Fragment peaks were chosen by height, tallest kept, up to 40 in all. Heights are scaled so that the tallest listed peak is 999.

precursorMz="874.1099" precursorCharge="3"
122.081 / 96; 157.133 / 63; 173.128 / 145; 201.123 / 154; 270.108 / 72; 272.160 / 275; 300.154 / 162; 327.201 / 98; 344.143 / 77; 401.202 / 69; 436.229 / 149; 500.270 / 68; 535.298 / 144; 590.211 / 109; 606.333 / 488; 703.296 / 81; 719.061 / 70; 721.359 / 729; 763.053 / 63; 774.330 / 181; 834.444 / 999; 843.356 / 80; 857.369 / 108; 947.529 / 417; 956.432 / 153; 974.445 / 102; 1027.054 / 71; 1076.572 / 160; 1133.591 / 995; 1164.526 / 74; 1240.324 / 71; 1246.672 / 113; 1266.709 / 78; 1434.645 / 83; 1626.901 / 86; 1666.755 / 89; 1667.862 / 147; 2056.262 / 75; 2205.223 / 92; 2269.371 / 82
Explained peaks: y3+ +NFR 436.229, y4+ +V 535.298, y5+ +A 606.333, y6+ +D 721.359, y7+ +I 834.444, y8+ +I 947.529, y9+ +E 1076.572, y10+ +G 1133.591, y11+ +L 1246.672, b2+ +SI 201.123, b3+ +A 272.160, b5+ +ID 500.270, b9+ 974.445, b8-H2O+ 857.369, b9-H2O+ 956.432, a2+ 173.128, AID internal 300.154, DEV internal 344.143, LADT internal 401.202
Peptide candidates: {"SIAIDMDEVLADTLGEIIDAVNFR": "very strong"}
PTMs: none
Chemical formula: C114H186N28O40S
Precursor error: -0.9 ppm
Bond coverage: 13 of 23
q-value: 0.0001

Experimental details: The sample originates from Staphylococcus aureus. Experimental condition: extract: insoluble protein fraction, trypsin digest. Proteins were subjected to digestion with trypsin. Instrument: Q Exactive.